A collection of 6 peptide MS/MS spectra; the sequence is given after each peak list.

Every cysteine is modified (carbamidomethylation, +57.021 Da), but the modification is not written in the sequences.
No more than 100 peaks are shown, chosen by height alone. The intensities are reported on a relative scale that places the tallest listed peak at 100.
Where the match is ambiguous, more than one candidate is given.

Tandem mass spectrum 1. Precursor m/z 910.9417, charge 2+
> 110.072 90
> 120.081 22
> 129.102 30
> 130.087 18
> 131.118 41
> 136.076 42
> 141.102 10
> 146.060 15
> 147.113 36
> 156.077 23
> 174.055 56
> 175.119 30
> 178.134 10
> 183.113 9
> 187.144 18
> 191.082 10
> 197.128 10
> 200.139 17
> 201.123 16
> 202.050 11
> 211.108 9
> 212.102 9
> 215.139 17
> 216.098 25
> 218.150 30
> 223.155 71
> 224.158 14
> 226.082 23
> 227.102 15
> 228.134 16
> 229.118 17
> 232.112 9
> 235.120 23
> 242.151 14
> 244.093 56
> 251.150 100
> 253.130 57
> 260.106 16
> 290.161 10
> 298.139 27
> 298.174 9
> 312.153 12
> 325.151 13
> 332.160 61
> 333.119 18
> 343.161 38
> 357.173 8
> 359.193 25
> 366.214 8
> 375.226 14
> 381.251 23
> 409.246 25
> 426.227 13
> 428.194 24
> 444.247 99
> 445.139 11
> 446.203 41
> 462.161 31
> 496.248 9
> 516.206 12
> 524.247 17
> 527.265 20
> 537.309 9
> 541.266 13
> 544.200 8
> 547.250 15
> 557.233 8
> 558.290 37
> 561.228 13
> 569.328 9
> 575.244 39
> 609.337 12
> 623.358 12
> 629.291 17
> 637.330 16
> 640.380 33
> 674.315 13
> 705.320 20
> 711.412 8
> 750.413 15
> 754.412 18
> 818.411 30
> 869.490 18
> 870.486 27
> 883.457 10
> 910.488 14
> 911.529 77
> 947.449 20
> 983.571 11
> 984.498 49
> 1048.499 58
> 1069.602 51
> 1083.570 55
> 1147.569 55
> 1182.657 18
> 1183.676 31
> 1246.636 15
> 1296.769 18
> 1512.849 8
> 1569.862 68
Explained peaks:
  147.113 y1 +K
  218.150 y2 +A
  444.247 y4 +PE
  558.290 y5 +N
  705.320 y6 +M[+15.9949]
  818.411 y7 +L
  947.449 y8 +E
  1048.499 y9 +T
  1147.569 y10 +V
  1246.636 y11 +V
  332.160 b2 +LW[+31.9898]
  446.203 b3 +N
  575.244 b4 +E
  674.315 b5 +V
  129.102 y1-H2O
  130.087 y1-NH3
  200.139 y2-H2O
  201.123 y2-NH3
  541.266 y5-NH3
  754.412 y7-CH4SO
  883.457 y8-CH4SO
  984.498 y9-CH4SO
  1083.570 y10-CH4SO
  428.194 b3-H2O
  557.233 b4-H2O
  547.250 a4
  298.139 internal-PEA
  325.151 internal-NEV-H2O
  343.161 internal-NEV
  462.161 internal-W[+31.9898]NE
  561.228 internal-W[+31.9898]NEV
Candidates:
1. LW[+31.9898]NEVVTELM[+15.9949]NPEAK, good
Calculated monoisotopic mass: 1819.8662 Da
Matched intensity: 37%
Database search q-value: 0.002
Neutral mass: 1819.869 Da
Stretches of unproven order: L1-W2, P12-E13

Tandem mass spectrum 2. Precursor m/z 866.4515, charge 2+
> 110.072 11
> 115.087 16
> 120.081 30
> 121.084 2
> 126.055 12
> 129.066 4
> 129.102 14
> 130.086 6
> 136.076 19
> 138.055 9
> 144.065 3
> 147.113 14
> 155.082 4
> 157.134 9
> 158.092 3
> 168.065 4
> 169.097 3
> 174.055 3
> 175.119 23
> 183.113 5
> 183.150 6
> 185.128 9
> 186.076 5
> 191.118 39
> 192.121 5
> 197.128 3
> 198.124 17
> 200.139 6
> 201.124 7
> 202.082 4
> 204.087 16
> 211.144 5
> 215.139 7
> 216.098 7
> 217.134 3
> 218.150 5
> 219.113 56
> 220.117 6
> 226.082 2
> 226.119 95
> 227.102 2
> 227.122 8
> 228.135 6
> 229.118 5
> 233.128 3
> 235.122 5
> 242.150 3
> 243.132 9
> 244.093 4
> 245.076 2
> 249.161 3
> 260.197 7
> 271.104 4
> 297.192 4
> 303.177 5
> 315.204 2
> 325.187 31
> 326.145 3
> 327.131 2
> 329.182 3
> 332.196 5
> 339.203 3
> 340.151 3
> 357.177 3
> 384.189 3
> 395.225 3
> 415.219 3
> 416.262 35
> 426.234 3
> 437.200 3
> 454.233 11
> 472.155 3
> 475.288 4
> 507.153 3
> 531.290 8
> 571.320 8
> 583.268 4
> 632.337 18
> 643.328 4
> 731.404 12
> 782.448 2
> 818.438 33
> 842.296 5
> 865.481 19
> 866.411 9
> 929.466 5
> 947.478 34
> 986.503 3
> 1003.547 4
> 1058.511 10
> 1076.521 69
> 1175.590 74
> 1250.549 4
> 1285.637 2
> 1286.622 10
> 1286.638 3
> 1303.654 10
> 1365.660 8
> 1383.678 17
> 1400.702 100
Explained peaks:
  175.119 y1 +R
  303.177 y2 +Q
  416.262 y3 +L
  531.290 y4 +D
  632.337 y5 +T
  731.404 y6 +V
  818.438 y7 +S
  947.478 y8 +E
  1076.521 y9 +E
  1175.590 y10 +V
  1303.654 y11 +Q
  1400.702 y12 +P
  219.113 b2 +AF
  332.196 b3 +L
  158.092 y1-NH3
  929.466 y8-H2O
  1058.511 y9-H2O
  1285.637 y11-H2O
  1286.622 y11-NH3
  643.328 y11-H2O++
  1383.678 y12-NH3
  191.118 a2
  183.113 internal-VT-H2O
  183.150 internal-LP-CO
  198.124 internal-PQ-CO
  200.139 internal-QV-CO
  201.124 internal-VT
  211.144 internal-LP
  226.119 internal-PQ
  228.135 internal-QV
  229.118 internal-VE
  242.150 internal-LQ
  325.187 internal-PQV
  339.203 internal-LPQ
  357.177 internal-QVE
  454.233 internal-PQVE
  120.081 immonium F
  121.084 immonium F isotope
  192.121 a2 isotope
  220.117 b2 isotope
  227.122 internal-PQ isotope
  1286.638 y11-H2O isotope
Candidates:
1. AFLPQVEESVTDLQR, firm
Calculated monoisotopic mass: 1730.8839 Da
Matched intensity: 71%
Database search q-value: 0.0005
Neutral mass: 1730.888 Da
Peptide ends: one end was not made by the enzyme
Stretches of unproven order: A1-F2

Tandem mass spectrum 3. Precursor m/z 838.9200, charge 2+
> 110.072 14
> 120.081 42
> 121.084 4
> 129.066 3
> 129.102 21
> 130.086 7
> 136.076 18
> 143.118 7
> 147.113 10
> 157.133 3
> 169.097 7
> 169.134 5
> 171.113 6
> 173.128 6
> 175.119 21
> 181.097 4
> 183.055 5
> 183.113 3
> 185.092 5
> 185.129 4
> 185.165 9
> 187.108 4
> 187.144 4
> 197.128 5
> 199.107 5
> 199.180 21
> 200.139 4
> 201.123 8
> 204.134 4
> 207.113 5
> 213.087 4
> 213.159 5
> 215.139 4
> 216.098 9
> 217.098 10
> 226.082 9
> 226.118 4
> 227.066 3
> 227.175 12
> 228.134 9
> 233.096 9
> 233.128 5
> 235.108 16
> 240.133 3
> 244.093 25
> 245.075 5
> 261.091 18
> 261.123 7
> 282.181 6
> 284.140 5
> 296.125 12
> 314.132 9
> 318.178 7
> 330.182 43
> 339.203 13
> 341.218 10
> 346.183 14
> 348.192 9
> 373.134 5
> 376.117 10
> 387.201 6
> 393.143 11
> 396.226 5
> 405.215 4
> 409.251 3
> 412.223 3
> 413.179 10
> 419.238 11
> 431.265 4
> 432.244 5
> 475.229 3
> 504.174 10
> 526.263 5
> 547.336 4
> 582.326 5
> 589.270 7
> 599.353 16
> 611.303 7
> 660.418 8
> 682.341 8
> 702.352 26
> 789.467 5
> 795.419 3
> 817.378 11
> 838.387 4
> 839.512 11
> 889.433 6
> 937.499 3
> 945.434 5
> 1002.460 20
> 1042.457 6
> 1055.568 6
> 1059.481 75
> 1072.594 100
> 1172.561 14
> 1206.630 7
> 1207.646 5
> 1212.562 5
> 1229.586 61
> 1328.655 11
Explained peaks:
  175.119 y1 +R
  419.238 y3 +PF
  547.336 y4 +K
  660.418 y5 +L
  789.467 y6 +E
  1072.594 y8 +PW
  261.091 b2 +ME
  376.117 b3 +D
  504.174 b4 +Q
  1055.568 y8-NH3
  233.096 a2
  373.134 internal-EDQ
  413.179 internal-PWE
  526.263 internal-PWEL
  120.081 immonium F
  121.084 immonium F isotope
Candidates:
1. MEDQVPWELKPFR isolated at M+2, firm
Calculated monoisotopic mass: 1673.8236 Da
Matched intensity: 25%
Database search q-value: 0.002
Neutral mass: 1675.825 Da (M+2 peak)
Stretches of unproven order: M1-E2, P6-W7, P11-F12

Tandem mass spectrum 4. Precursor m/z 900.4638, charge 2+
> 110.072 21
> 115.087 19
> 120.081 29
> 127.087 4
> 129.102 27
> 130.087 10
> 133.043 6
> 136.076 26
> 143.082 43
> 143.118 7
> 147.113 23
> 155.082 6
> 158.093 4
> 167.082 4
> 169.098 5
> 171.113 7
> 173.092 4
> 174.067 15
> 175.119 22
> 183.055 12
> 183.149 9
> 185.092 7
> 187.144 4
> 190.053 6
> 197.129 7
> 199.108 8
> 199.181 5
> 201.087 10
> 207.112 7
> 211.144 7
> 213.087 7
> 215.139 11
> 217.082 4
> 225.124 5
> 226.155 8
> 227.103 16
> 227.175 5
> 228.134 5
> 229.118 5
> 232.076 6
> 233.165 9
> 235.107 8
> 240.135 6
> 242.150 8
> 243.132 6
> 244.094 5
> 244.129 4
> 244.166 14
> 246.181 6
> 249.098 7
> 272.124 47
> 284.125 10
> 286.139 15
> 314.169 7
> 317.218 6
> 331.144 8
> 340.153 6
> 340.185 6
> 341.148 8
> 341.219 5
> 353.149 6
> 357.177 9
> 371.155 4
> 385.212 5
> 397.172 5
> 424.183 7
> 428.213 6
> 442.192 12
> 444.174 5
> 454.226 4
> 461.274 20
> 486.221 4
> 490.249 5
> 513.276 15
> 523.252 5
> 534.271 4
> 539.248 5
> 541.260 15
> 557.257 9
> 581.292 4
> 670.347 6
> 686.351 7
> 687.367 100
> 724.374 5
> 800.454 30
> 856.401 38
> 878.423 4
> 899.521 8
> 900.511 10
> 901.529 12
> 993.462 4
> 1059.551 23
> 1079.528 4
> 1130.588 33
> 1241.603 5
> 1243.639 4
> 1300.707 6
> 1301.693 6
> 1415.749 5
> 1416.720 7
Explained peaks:
  147.113 y1 +K
  246.181 y2 +V
  317.218 y3 +A
  461.274 y5 +GS
  687.367 y7 +PE
  800.454 y8 +L
  1059.551 y10 +CV
  1130.588 y11 +A
  143.082 b2 +AA
  272.124 b3 +E
  385.212 b4 +I
  557.257 b6 +DG
  670.347 b7 +L
  129.102 y1-H2O
  130.087 y1-NH3
  539.248 b6-H2O
  115.087 a2
  244.129 a3
  242.150 internal-GLA
  284.125 internal-PEG
  286.139 internal-IDG
  314.169 internal-AEI
  331.144 internal-ACV
  340.185 internal-LPE
  357.177 internal-DGLA
  371.155 internal-PEGS
  442.192 internal-PEGSA
  541.260 internal-PEGSAV
  133.043 immonium C(cam)
Candidates:
1. AAEIDGLACVLPEGSAVK, firm
Calculated monoisotopic mass: 1798.9135 Da
Matched intensity: 47%
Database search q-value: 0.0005
Neutral mass: 1798.913 Da
Peptide ends: one end was not made by the enzyme
Stretches of unproven order: D5-G6, C9-V10, P12-E13, G14-S15

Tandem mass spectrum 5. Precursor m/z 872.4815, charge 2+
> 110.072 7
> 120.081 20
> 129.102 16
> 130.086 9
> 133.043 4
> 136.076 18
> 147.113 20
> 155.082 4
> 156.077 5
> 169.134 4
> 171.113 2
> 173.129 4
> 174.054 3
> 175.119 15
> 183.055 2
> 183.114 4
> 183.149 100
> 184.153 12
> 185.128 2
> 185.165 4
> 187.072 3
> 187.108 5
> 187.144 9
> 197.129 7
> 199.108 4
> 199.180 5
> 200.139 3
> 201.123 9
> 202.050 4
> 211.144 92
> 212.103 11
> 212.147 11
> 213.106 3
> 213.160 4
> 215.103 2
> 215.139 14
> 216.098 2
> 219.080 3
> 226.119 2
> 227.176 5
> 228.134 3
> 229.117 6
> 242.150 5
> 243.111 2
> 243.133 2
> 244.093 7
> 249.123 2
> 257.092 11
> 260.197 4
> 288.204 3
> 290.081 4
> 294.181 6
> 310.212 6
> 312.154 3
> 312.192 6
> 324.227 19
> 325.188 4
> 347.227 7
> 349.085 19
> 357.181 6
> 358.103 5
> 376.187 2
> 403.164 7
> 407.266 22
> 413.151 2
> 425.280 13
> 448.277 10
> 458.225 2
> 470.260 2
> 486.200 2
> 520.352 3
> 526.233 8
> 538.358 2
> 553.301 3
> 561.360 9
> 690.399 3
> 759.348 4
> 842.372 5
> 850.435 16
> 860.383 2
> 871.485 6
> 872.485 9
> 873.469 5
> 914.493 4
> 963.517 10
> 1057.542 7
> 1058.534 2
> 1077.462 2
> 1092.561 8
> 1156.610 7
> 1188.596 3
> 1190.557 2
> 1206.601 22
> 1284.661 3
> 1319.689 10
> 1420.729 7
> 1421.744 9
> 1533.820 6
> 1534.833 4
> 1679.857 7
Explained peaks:
  147.113 y1 +K
  260.197 y2 +I
  347.227 y3 +S
  448.277 y4 +T
  561.360 y5 +L
  690.399 y6 +E
  850.435 y7 +C
  963.517 y8 +I
  1092.561 y9 +E
  1206.601 y10 +N
  1319.689 y11 +I
  1420.729 y12 +T
  1533.820 y13 +I
  211.144 b2 +PI
  324.227 b3 +I
  425.280 b4 +T
  538.358 b5 +I
  129.102 y1-H2O
  130.086 y1-NH3
  1188.596 y10-H2O
  407.266 b4-H2O
  520.352 b5-H2O
  183.149 a2
  872.485 parent++
  173.129 internal-SI-CO
  183.114 internal-SI-H2O
  187.144 internal-IT-CO
  197.129 internal-IT-H2O
  199.180 internal-II-CO
  200.139 internal-IN-CO
  201.123 internal-SI
  215.139 internal-IT
  216.098 internal-NE-CO
  227.176 internal-II
  228.134 internal-IN
  243.133 internal-EI
  244.093 internal-NE
  290.081 internal-CE
  403.164 internal-EIC
  458.225 internal-TINE
  470.260 internal-INEI
  133.043 immonium C(cam)
  184.153 a2 isotope
  212.147 b2 isotope
  1421.744 y12 isotope
  1534.833 y13 isotope
Candidates:
1. PIITINEICELTSIK, firm
Calculated monoisotopic mass: 1742.9488 Da
Matched intensity: 66%
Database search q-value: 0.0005
Neutral mass: 1742.948 Da
Stretches of unproven order: P1-I2

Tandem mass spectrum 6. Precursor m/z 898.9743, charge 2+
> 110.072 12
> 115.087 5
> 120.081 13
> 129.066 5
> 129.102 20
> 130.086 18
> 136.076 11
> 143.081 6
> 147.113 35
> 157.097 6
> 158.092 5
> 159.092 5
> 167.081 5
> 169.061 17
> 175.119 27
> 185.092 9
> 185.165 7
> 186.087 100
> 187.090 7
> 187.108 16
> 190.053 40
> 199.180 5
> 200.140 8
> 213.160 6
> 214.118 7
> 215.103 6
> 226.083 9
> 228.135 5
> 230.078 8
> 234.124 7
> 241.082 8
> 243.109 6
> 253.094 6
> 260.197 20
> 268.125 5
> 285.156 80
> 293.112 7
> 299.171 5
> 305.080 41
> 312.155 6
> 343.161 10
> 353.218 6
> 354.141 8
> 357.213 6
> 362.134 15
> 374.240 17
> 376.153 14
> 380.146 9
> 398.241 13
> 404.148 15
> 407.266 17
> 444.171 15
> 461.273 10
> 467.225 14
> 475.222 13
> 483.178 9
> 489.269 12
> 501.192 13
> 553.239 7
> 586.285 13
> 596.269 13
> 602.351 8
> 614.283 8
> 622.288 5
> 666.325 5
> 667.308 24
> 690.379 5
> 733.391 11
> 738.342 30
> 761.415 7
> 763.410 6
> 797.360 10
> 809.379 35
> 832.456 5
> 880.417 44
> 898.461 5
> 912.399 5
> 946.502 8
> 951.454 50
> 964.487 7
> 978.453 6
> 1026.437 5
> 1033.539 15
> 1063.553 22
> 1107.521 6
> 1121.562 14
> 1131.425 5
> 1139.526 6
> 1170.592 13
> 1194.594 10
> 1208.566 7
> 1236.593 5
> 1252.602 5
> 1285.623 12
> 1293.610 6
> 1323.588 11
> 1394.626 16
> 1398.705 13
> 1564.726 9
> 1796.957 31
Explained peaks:
  147.113 y1 +K
  260.197 y2 +I
  374.240 y3 +N
  489.269 y4 +D
  602.351 y5 +L
  733.391 y6 +M
  832.456 y7 +V
  946.502 y8 +N
  1033.539 y9 +S
  1170.592 y10 +H
  1285.623 y11 +D
  1398.705 y12 +L
  186.087 b2 +GQ
  285.156 b3 +V
  398.241 b4 +I
  763.410 b7 +LDH
  964.487 b9 +SN
  1063.553 b10 +V
  1194.594 b11 +M
  129.102 y1-H2O
  130.086 y1-NH3
  357.213 y3-NH3
  169.061 b2-NH3
  158.092 a2
  343.161 internal-LDN
  110.072 immonium H
  187.090 b2 isotope
Candidates:
1. GQVILDHSNVMLDNIK isolated at M+1, firm
Calculated monoisotopic mass: 1794.9298 Da
Matched intensity: 37%
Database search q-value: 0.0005
Neutral mass: 1795.934 Da (M+1 peak)
Stretches of unproven order: G1-Q2

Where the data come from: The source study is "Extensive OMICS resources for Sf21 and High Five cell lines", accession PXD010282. The study covers Spodoptera frugiperda and Trichoplusia ni. Peptides were generated by digestion with trypsin. The peak lists were processed by MaxQuant, which moves fragments of known charge to their 1+ m/z.